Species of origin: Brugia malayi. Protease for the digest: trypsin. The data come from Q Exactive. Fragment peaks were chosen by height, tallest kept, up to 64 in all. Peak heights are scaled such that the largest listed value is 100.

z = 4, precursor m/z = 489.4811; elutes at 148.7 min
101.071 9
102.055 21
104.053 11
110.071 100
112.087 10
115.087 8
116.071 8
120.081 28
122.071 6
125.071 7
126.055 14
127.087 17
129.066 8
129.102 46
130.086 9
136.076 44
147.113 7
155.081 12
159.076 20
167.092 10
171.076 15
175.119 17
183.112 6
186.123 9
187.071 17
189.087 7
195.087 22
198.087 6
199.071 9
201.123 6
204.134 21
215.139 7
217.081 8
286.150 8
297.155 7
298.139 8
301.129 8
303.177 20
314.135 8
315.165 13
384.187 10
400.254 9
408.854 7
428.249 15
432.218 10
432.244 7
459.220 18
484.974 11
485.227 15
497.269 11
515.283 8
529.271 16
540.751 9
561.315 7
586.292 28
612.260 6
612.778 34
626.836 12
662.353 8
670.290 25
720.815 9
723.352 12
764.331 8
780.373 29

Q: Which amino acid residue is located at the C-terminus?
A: Arginine, i.e. R.

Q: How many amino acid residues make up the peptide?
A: Residues: 18.

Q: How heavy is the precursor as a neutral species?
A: Mass (neutral) 1953.895 Da, computed as (m/z − 1.00728) × 4.

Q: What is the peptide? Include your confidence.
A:
* KGEISTN[Deamidated]GSYHGHGPEQR (confidence 0.99)

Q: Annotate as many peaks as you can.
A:
- 101.071: imm Q
- 102.055: imm E
- 110.071: imm H
- 112.087: imm R-17
- 127.087: internal-GP-28
- 136.076: imm Y
- 155.081: internal-GP
- 159.076: internal-GE-28
- 167.092: internal-HG-28
- 171.076: internal-ST-18
- 175.119: y1
- 183.112: internal-IS-18
- 186.123: b2
- 187.071: internal-GE
- 189.087: internal-ST
- 195.087: internal-HG
- 199.071: internal-TN[Deamidated]-18
- 201.123: internal-IS
- 217.081: internal-TN[Deamidated]
- 286.150: y2-17
- 297.155: b3-18
- 298.139: b3-17
- 301.129: internal-YH
- 303.177: y2
- 315.165: b3
- 400.254: a4
- 408.854: y11^3+
- 428.249: b4
- 432.218: y3
- 459.220: y8^2+
- 484.974: p-18^4+
- 485.227: p-17^4+
- 497.269: b5-18
- 515.283: b5
- 529.271: y4
- 540.751: y9^2+
- 586.292: y5
- 612.778: y11^2+
- 670.290: y12^2+
- 720.815: y13^2+
- 723.352: y6
- 764.331: y14^2+
- 780.373: y7